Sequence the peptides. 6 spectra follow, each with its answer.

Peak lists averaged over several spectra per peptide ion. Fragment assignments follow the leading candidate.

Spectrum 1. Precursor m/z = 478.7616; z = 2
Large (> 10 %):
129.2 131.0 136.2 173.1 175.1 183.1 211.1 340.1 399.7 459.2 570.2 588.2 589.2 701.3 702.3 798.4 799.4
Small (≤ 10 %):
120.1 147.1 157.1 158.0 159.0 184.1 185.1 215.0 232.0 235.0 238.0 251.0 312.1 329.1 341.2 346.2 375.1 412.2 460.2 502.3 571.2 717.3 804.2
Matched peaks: y1 +R at 175.1, y2 +G at 232.0, y3 +N at 346.2, y4 +I at 459.2, y5 +E at 588.2, y6 +I at 701.3, y7 +P at 798.4, y7++ at 399.7, b2 +AS at 159.0, y1-H2O at 157.1, y2-NH3 at 215.0, y3-NH3 at 329.1, y5-H2O at 570.2, b3-H2O at 238.0, a2 at 131.0, y4 iso1 at 460.2, y5 iso1 at 589.2, y6 iso1 at 702.3, y7 iso1 at 799.4
Candidate: ASPIEINGR
Confidence: 99%
Modifications: none; Chemical formula: C40H69N13O14; Order taken from the database: A1-S2

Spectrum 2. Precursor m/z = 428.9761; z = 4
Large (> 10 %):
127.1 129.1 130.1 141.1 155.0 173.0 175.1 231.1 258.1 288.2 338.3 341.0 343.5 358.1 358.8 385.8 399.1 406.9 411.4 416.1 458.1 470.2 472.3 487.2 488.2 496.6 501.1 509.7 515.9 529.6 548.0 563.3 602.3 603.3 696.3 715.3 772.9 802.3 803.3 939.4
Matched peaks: y1 +R at 175.1, y2 +L at 288.2, y3 +Q at 416.1, y4 +A at 487.2, y5 +D at 602.3, y6 +I at 715.3, y6++ at 358.1, y7 +S at 802.3, y8 +H at 939.4, y8++ at 470.2, y12++ at 696.3, y13+++ +P at 496.6, y14++ +G at 772.9, y14+++ at 515.9, a2 at 141.1, y4 iso1 at 488.2, y5 iso1 at 603.3, y7 iso1 at 803.3
Candidate: APGPGEKHHSIDAQLR
Confidence: 99%
Modifications: none; Chemical formula: C73H117N25O23; Order taken from the database: A1-P2, G5-H8

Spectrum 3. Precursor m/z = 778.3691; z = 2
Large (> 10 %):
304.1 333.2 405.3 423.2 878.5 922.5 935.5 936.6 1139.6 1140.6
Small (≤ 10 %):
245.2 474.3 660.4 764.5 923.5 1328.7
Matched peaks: y3 +VSK at 333.2, y8 at 878.5, y9 +G at 935.5, y11 +GF at 1139.6, b5 at 474.3, b7-H2O at 660.4, y9 iso1 at 936.6, y11 iso1 at 1140.6
Candidate: AVMDGFGDTDLTVSK
Confidence: 90%
Modifications: none; Chemical formula: C66H106N16O25S; Order taken from the database: A1-D4, D8-T12, V13-K15

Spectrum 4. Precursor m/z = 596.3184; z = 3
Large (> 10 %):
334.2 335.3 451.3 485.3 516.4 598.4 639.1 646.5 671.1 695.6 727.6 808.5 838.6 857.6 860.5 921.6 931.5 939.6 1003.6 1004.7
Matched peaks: y3 +TSK at 335.3, y6 +IPT at 646.5, y9 +M[Oxidation]PL at 1003.6, y12++ +SLH at 671.1, y13++ +I at 727.6, y13+++ at 485.3, b3 +ADF at 334.2, b8 at 931.5, y8-H2O at 838.6, y5-NH3 or b5-H2O at 516.4, y9 iso1 at 1004.7
Candidate: ADFISLHM[Oxidation]PLIPTTSK
Confidence: 90%
Modifications: oxidation on M8; Chemical formula: C81H131N19O24S; Order taken from the database: A1-F3, S5-H7, P9-L10, I11-T13, T14-K16

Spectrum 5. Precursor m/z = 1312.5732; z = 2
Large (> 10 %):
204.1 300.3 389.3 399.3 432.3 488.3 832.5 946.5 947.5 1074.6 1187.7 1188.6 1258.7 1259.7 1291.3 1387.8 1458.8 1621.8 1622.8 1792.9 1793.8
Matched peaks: y7 at 946.5, y8 +Q at 1074.6, y9 +L at 1187.7, y10 +A at 1258.7, y11 +E at 1387.8, y12 +A at 1458.8, y13 +Y at 1621.8, y15 +GN at 1792.9, b5 at 488.3, b4-H2O at 399.3, a4 at 389.3, y6 or b8 at 832.5, y7 iso1 at 947.5, y9 iso1 at 1188.6, y10 iso1 at 1259.7, y13 iso1 at 1622.8, y15 iso1 at 1793.8
Candidate: DGMLAQSEGNYAEALQNYYEAMR
Confidence: 90%
Modifications: none; Chemical formula: C111H166N30O40S2; Order taken from the database: D1-A5, Q6-E8, G9-N10, N17-R23

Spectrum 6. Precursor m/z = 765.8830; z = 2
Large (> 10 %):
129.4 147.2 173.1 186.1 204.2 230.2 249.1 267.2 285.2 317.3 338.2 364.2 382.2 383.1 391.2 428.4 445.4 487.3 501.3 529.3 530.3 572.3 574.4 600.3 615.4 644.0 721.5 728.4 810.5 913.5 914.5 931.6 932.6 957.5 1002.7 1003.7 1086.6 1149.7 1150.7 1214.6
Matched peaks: y1 +K at 147.2, y2 +G at 204.2, y3 +I at 317.3, y4 +Q at 445.4, y5 +E at 574.4, y6 +F at 721.5, y8 +PL at 931.6, y9 +A at 1002.7, y10 +F at 1149.7, y11++ +H at 644.0, b3 +DEH at 382.2, b4 +F at 529.3, b5 +A at 600.3, b7 +PL at 810.5, b8 +F at 957.5, b9 +E at 1086.6, b10 +Q at 1214.6, y2-H2O at 186.1, y4-NH3 at 428.4, y8-H2O at 913.5, b3-H2O at 364.2, a4 at 501.3, a5 at 572.3, b3 iso1 at 383.1, b4 iso1 at 530.3, y8-H2O iso1 at 914.5, y8 iso1 at 932.6, y9 iso1 at 1003.7, y10 iso1 at 1150.7
Candidate: DEHFAPLFEQIGK
Confidence: 99%
Modifications: none; Chemical formula: C71H103N17O21; Order taken from the database: D1-E2, P6-L7

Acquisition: The biological source of the sample is Zea mays. MS/MS fragmentation: HCD. MS2 resolution: low (0.5 m/z tolerance).